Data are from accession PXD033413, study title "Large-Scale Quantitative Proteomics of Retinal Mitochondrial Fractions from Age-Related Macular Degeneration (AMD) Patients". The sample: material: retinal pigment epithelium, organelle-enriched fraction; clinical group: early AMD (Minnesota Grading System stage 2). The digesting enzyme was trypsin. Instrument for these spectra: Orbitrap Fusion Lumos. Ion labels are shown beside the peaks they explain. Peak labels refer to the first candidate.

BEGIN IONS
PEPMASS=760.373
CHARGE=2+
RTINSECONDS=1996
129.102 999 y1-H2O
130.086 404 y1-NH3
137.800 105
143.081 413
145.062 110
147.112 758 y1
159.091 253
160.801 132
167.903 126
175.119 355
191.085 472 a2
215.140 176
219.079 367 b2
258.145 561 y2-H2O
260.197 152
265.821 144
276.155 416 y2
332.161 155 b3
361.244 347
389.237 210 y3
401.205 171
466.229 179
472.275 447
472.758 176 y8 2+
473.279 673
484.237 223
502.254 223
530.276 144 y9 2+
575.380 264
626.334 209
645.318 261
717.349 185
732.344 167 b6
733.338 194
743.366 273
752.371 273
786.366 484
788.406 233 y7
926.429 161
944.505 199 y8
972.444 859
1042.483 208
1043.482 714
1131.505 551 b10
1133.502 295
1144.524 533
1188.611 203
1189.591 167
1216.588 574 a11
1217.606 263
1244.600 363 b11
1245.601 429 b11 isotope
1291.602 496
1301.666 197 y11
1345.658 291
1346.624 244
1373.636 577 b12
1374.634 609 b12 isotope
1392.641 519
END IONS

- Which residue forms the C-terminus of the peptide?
  Lysine, K.

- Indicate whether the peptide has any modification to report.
  None to report.

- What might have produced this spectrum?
  SMLEDRPTSNLEK (confidence 0.99)

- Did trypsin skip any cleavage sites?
  Zero missed sites.

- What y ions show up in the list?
  y1, y2, y3, y7, y8, y9 and y11.

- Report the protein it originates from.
  Unconventional myosin-VIIa (MYO7A, Q13402), residues 1141 to 1153.

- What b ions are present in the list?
  b2, b3, b6, b10, b11 and b12.